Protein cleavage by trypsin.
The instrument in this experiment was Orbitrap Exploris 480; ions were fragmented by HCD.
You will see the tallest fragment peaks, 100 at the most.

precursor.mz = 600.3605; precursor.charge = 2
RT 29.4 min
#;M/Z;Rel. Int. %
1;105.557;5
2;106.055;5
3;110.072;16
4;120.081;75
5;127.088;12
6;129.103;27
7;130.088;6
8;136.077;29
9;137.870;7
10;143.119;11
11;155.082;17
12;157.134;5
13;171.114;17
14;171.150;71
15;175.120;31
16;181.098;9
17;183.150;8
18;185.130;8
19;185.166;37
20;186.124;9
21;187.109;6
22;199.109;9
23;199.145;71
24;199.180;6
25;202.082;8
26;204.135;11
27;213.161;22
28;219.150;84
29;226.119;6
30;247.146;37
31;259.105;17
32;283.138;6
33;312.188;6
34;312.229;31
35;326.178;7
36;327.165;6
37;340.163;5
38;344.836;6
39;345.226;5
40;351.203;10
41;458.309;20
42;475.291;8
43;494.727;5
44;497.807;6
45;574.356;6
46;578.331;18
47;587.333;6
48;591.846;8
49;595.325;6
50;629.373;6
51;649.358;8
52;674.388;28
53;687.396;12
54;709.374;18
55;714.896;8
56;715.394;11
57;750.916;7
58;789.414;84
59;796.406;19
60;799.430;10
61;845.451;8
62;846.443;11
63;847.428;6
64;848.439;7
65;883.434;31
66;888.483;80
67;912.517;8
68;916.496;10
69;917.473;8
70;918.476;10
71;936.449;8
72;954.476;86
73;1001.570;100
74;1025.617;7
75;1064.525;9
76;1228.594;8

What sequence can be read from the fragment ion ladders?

The 2+ precursor at m/z 600.3605 corresponds to a neutral mass of 1198.706 Da.

For the y series, read from the C-terminus and start from water plus a proton (19.018):
y1 175.120: +156.102 = R
y3 345.226: +170.106 = possibly A + V, or G + L/I (order not shown)
y4 458.309: +113.083 = L/I
y6 674.388: +216.079 = possibly C + L/I, or D + T, or E + S (order not shown)
y7 789.414: +115.026 = D
y8 888.483: +99.069 = V
y9 1001.570: +113.087 = L/I
What is left from the last y ion to MH+: 198.14 = tentatively V + V

b ions read from the N-terminal end; the starting point is a proton (1.007):
b2 199.145: +198.138 = tentatively V + V
b3 312.229: +113.084 = L/I
b? 912.517: +600.288 = an unresolved gap
The whole peptide (MH+ - H2O) lies 269.19 above the last b ion, matching possibly L/I + R (order not shown)

Given the precursor mass, the b ion at 912.517 and the y ion at 345.226 break bonds that are 57.02 apart: G
Given the precursor mass, the b ion at 912.517 and the y ion at 175.120 break bonds that are 113.08 apart: L/I

Partial sequence: <198.138>LVD<216.079>LGLR. L = Leu or Ile.

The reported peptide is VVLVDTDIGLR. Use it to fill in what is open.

- VV: calculated 198.137, observed 198.138
- TD: calculated 216.075, observed 216.079
The peptide's calculated mass is 1198.692 Da.

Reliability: confident
Labelled peaks: y1+ (175.120) | y3+ (345.226) | y4+ (458.309) | y6+ (674.388) | y7+ (789.414) | y8+ (888.483) | y9+ (1001.570) | b2+ (199.145) | b3+ (312.229) | b9+ (912.517) | a2+ (171.150) | precursor-NH3++ (591.846)